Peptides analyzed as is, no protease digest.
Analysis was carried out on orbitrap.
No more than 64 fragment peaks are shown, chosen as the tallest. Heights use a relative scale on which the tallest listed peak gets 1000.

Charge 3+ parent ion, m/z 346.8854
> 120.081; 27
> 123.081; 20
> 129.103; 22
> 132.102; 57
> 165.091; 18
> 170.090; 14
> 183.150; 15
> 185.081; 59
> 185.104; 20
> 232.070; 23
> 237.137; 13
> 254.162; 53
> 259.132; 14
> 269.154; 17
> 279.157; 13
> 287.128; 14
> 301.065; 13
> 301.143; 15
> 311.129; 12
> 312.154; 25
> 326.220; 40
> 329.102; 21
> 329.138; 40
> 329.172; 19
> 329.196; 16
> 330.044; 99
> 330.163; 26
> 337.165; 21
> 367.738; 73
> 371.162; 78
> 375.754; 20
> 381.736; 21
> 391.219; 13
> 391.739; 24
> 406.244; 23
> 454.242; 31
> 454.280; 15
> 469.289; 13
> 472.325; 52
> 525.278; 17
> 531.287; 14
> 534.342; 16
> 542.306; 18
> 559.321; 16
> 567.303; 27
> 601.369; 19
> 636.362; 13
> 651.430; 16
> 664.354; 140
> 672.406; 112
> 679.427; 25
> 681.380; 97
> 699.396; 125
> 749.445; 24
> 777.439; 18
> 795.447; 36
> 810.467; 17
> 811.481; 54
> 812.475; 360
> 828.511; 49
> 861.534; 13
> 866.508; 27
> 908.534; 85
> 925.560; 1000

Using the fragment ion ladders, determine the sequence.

Precursor: m/z 346.8854; charge: 3+; neutral mass: 1037.634 Da.

y ions in order from the C-terminus, measured from water plus a proton (19.018):
y1 132.102: +113.084 = L/I
y? 472.325: +340.223 = a gap of unknown composition
y? 601.369: +129.044 = E
y? 672.406: +71.037 = A
y? 828.511: +156.105 = R
y? 925.560: +97.049 = P
The gap from the last y ion to the whole peptide (MH+) is 113.08, which corresponds to L/I

From these steps alone: LPRAE<340.223>L. L stands for leucine or isoleucine, which have the same mass.

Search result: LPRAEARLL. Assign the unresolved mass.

ARL weighs 340.222, for the gap of 340.223.
Total: 1037.635 Da calculated, 1037.634 Da from the precursor.

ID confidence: 0.98
Interpreted peaks: 925.560 = y8, 672.406 = y6, 681.380 = PRAEAR internal, 908.534 = y8-NH3, 132.102 = y1, 811.481 = y7-NH3, 254.162 = PR internal, 472.325 = y4, 828.511 = y7, 454.242 = PRAE internal, 406.244 = y7-NH3²⁺, 601.369 = y5, 777.439 = b7-NH3, 525.278 = PRAEA internal, 183.150 = a2, 454.280 = b8²⁺